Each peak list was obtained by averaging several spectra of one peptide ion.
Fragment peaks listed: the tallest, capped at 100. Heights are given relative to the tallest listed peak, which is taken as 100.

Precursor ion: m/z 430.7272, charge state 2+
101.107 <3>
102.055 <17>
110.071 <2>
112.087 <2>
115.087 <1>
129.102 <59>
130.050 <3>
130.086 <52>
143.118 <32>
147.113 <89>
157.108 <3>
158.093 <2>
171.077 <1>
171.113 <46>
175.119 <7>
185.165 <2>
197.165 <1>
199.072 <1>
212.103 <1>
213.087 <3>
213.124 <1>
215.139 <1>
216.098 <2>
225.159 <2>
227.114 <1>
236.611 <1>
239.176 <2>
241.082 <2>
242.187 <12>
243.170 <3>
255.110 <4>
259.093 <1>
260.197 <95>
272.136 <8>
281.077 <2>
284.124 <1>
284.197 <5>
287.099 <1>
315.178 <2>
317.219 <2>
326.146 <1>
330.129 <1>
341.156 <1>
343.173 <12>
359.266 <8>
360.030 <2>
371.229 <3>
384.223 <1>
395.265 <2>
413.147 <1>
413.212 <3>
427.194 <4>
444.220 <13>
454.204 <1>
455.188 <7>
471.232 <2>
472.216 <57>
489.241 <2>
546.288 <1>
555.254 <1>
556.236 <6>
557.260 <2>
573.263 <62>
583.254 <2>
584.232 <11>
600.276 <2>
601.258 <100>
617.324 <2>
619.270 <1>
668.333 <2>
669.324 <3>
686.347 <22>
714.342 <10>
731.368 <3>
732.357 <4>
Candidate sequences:
1. RDAEELK (0.98)
Mods: none
Elemental formula: C35H61N11O14
Theoretical neutral mass: 859.4399 Da
Cleavages seen: 5 of 6
Source protein: Dual-action ribosomal maturation protein DarP (darP, P0A8X0)
Protein positions: 34-40
Residues whose order the peaks leave open: R1-D2
Ion assignments: 601.258 = b5, 260.197 = y2, 147.113 = y1, 573.263 = a5, 129.102 = y1-18, 472.216 = b4, 130.086 = y1-17, 686.347 = a6, 102.055 = immonium E, 444.220 = a4, 242.187 = y2-18, 343.173 = b3, 584.232 = b5-17, 714.342 = b6, 272.136 = b2, 455.188 = b4-17, 255.110 = b2-17, 101.107 = immonium K, 243.170 = y2-17, 371.229 = y3-18, 583.254 = b5-18, 112.087 = immonium R-17, 315.178 = a3, 241.082 = internal-EE-18, 259.093 = internal-EE, 326.146 = b3-17, 330.129 = internal-AEE, 454.204 = b4-18, 236.611 = b4(2+)

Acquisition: Source species: Escherichia coli. Fragmentation was carried out by HCD.